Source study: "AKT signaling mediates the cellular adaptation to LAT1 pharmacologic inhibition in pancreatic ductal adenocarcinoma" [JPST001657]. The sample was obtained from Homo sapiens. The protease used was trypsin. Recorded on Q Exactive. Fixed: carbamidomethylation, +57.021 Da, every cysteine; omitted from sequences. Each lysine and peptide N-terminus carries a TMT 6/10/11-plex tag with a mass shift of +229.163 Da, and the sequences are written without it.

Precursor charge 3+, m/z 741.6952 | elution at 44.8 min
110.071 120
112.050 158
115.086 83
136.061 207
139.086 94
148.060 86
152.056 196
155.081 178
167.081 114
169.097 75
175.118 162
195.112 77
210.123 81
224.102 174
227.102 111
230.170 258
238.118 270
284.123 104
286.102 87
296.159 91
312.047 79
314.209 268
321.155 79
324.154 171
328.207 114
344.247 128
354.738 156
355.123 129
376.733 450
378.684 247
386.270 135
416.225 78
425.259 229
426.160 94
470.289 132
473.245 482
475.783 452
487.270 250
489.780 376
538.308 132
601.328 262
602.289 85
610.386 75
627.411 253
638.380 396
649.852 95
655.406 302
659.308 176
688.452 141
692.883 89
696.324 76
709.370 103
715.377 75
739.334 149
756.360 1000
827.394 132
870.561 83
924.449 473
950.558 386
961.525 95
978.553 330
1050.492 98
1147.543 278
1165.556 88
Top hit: RTPAPPEPGS[Phospho]PAPGEGPSGR (prob. 99%)
Modifications: phosphorylation on S10; Monoisotopic mass: 2222.0684 Da; Mass error: -2.1 ppm; Matched intensity: 67%; Backbone bonds with an ion: 14 of 19; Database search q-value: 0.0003; Species: Homo sapiens
Matched peaks: 155.081 -> int PG, 169.097 -> int PA, 175.118 -> y1, 195.112 -> int PP, 227.102 -> int PE, 230.170 -> intact tag, 284.123 -> int EPG, 321.155 -> y7-H2O 2+, 324.154 -> int PPE, 328.207 -> b4 2+, 376.733 -> b5 2+, 378.684 -> y8 2+, 386.270 -> b1, 416.225 -> y4, 425.259 -> b6 2+, 470.289 -> b2-NH3, 473.245 -> y5, 489.780 -> b7 2+, 538.308 -> b8 2+, 601.328 -> b10-H3PO4 2+, 602.289 -> y6, 627.411 -> a4, 638.380 -> b4-NH3, 649.852 -> b11-H3PO4 2+, 655.406 -> b4, 659.308 -> y7, 739.334 -> y8-NH3, 756.360 -> y8, 827.394 -> y9, 924.449 -> y10, 950.558 -> a7, 961.525 -> b7-NH3, 978.553 -> b7, 1050.492 -> y12-H3PO4, 1147.543 -> y13-H3PO4